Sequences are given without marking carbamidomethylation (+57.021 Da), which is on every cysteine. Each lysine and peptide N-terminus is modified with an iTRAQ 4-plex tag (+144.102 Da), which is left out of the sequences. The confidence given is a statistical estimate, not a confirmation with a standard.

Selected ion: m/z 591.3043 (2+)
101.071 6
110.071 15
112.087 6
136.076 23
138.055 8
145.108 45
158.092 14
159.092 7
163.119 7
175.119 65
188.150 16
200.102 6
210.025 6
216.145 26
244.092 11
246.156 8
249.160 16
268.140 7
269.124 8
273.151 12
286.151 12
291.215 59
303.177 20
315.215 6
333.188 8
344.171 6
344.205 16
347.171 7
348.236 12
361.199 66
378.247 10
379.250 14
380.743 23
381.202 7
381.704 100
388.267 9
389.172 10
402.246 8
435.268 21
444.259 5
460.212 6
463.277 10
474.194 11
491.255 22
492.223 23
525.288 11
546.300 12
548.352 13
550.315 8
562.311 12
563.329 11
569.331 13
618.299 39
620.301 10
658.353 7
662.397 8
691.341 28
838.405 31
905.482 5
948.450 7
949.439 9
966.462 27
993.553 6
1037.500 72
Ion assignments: y1 +R (175.12), y2 +Q (303.18), y4 +ST (491.26), y5 +E (620.30), y7 +FA (838.41), y8 +Q (966.46), b1 +A (216.15), b2 +Q (344.21), b4 +FA (562.31), y1-NH3 (158.09), y2-NH3 (286.15), y8-H2O (948.45), y8-NH3 (949.44), a1 (188.15), a3 (463.28), internal-QFA (347.17), immonium Q (101.07), immonium R-NH3 (112.09), tag ion (145.11)
Candidate peptides:
  AQFAESTQR (prob. 99%)
Formula: C47[13C]3H80N15[15N]O17; Matched intensity: 32%; Backbone bonds with an ion: 6 of 8; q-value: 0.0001; Source protein: E3 UFM1-protein ligase 1 (Ufl1, Q8CCJ3); Protein positions: 18-26; Species: Mus musculus

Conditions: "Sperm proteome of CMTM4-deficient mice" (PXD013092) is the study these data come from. organism=Mus musculus. The sample: material: sperm; itraq mix: Cmtm4 knockout and wild type. The digestion used trypsin. Spectra were acquired on Q Exactive.